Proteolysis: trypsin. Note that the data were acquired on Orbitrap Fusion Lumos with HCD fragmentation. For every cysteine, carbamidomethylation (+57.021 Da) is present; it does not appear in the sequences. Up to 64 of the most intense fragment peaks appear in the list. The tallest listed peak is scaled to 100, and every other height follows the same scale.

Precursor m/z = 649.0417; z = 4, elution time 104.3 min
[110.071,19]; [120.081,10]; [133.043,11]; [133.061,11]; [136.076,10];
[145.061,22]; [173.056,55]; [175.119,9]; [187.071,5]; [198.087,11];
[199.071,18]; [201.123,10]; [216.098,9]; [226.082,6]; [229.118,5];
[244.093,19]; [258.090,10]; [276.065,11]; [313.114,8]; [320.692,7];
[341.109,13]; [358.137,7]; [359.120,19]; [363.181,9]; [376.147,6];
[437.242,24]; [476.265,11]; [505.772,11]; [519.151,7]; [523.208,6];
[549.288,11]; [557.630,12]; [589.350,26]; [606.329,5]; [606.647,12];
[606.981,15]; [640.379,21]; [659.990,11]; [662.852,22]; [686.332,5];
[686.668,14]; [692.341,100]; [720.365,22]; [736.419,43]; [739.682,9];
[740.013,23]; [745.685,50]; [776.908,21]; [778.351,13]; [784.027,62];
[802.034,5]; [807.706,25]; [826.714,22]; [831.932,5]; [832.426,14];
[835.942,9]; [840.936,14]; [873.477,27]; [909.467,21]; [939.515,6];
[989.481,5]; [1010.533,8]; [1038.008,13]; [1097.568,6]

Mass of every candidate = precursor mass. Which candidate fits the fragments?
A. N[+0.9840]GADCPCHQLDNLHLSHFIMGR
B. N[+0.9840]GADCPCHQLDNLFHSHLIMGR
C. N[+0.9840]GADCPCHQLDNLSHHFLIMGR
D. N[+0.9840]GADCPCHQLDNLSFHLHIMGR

The answer is C. Match counts for b and y ions: 23 for A, 24 for B, 29 for C and 25 for D.

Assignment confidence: almost certain, 98%
What each peak is:
ion	m/z
y17³⁺	692.341
y19³⁺	784.027
b2	173.056
y18³⁺	745.685
y6	736.419
y7	873.477
y5	589.350
y20³⁺	807.706
y7²⁺	437.242
y11²⁺	662.852
a2	145.061
y12²⁺	720.365
y21³⁺	826.714
y13²⁺	776.908
y15²⁺	909.467
b3	244.093
imm H	110.071
b4	359.120
y15³⁺ M+1	606.981
y14-NH3²⁺	832.426
y14²⁺	840.936
b4-H2O	341.109
y17²⁺	1038.008
y15³⁺	606.647
y4	476.265
y16³⁺	659.990
y8²⁺	505.772
imm C(cam)	133.043
y9²⁺	549.288
int(DC)	276.065
int(LS)	201.123
int(CP)	258.090
imm F	120.081
y1	175.119
a3	216.098
y3	363.181
y8	1010.533
b5	519.151
y9	1097.568
int(PCHQ)	523.208
b3-H2O	226.082
int(LD)	229.118
y16²⁺	989.481
int(AD)	187.071
y14-H2O²⁺	831.932